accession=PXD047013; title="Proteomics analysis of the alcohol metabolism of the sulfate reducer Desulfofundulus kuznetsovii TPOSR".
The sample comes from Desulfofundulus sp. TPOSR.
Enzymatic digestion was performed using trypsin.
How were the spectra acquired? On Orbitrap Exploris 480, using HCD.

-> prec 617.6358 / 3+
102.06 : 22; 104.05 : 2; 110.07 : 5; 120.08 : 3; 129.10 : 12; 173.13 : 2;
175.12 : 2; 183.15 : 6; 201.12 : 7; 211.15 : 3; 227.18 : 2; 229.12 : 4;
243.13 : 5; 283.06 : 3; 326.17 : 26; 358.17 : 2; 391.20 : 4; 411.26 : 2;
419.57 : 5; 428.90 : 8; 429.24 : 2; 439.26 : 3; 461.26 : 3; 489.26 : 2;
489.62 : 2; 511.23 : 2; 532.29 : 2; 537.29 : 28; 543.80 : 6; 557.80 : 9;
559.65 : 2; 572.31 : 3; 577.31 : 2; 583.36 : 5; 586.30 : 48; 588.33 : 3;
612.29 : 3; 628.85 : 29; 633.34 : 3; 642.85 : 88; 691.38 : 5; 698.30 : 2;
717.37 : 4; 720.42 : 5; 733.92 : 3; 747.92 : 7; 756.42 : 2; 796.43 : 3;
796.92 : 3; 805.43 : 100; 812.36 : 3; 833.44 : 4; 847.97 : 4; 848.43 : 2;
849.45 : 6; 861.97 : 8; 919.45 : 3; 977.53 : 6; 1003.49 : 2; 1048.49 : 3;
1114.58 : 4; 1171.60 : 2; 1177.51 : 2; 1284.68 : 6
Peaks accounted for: y1 +R (175.12) | y4 +HIY (588.33) | y5 +E (717.37) | y6 +M (848.43) | y7 +A (919.45) | y8 +E (1048.49) | y9 +E (1177.51) | y11++ +SM (698.30) | y13++ +VE (812.36) | b9 (1003.49) | b2-NH3 (211.15) | b4-NH3 (439.26) | imm E (102.06) | imm M (104.05) | imm H (110.07)
Possible peptides: {"KVVESMEEAMEHIYR": "90%"}
Modified residues: none | Elemental formula: C79H127N21O26S2 | Precursor error: +8.3 ppm | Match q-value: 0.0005 | Protein: Gamma-glutamyl phosphate reductase (proA, A0A1M6FHS5) | Neutral mass: 1849.886 Da | Cleavage: one end was not made by the enzyme | Residues whose order the peaks leave open: K1-V2, V3-E4, S5-M6, H12-Y14